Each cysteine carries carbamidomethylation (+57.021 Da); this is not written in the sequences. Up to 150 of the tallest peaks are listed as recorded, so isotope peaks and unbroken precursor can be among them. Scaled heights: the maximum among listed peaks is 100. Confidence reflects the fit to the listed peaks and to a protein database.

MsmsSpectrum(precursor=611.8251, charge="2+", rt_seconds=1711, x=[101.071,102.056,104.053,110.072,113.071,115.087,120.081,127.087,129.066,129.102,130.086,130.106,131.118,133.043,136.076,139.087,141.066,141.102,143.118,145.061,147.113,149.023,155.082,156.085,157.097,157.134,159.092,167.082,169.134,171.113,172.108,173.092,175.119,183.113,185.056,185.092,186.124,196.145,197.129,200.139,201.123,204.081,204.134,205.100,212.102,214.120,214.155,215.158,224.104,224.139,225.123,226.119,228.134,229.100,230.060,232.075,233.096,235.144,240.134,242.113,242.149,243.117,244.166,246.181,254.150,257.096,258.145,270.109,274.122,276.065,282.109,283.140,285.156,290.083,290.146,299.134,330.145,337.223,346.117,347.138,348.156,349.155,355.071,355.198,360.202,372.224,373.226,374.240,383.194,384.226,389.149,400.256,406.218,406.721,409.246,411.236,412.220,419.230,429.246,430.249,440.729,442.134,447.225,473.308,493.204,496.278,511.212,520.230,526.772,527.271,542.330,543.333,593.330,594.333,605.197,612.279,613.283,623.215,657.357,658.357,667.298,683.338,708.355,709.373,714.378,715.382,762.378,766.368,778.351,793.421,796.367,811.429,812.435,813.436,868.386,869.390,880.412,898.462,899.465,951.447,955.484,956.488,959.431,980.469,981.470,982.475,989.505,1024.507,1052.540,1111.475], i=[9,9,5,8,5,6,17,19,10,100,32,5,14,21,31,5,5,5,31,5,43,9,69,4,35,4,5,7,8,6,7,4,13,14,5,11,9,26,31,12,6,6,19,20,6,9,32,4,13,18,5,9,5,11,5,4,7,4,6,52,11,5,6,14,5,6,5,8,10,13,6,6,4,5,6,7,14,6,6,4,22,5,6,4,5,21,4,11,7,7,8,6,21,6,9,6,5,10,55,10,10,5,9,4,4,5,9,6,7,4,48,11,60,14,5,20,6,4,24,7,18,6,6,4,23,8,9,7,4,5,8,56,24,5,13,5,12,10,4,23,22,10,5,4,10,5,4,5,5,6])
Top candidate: GLPGSPGN[+0.9840]IGPAGK 99%
Modifications: deamidation on N8
Formula: C53H87N15O18
Calculated mass: 1221.6354 Da
Error: +0.2 ppm
Intensity explained: 42%
Bond coverage: 11 of 13
Source protein: Collagen alpha-2(I) chain (COL1A2, P08123)
Protein positions: 451-464
Order taken from the database: G1-L2, P11-A12
Marked peaks: 129.10: y1-H2O | 811.43: y9 | 429.25: y5 | 242.11: internal PGS | 542.33: y6 | 147.11: y1 | 130.09: y1-NH3 | 143.12: a2 | 657.36: y7 | 812.44: y9 M+1 | 714.38: y8 | 955.48: y11 | 406.22: y9++ | 372.22: y4 | 204.13: y2 | 224.10: internal PGS-H2O | 543.33: y6 M+1 | 956.49: y11 M+1 | 440.73: y10-H2O++ | 898.46: y10 | 430.25: y5 M+1 | 226.12: internal GPA | 511.21: internal PGSPGN[+0.9840] | 186.12: y2-H2O | 715.38: y8 M+1 | 270.11: internal PGN[+0.9840] | 526.77: y12++ | 658.36: y7 M+1 | 299.13: internal GSPG | 383.19: internal PGN[+0.9840]I | 384.23: a5 | 171.11: b2 | 406.72: y9++ M+1 | 283.14: internal GPAG | 258.15: y3-NH3 | 130.11: y1-H2O M+1 | 813.44: y9 M+2 | 243.12: internal PGS M+1 | 412.22: b5 | 1052.54: y12 | 899.47: y10 M+1 | 355.20: y4-NH3 | 373.23: y4 M+1 | 527.27: y12++ M+1
Likely co-fragmented peptide: ICANVFCGAGR, charge 2, m/z 612.78; its peaks: 175.12: y1 | 274.12: b2 | 360.20: y4 | 520.23: y5 | 667.30: y6 | 766.37: y7 | 880.41: y8 | 951.45: y9 | 1111.48: y10

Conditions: The sample analysed here came from Homo sapiens. Experimental condition: strain: normal human dermal fibroblasts (primary); material: cell culture supernatant (secreted proteins); treatment: untreated control; method: label-free DDA, Q Exactive. Protease: trypsin. Method used for fragmentation: HCD.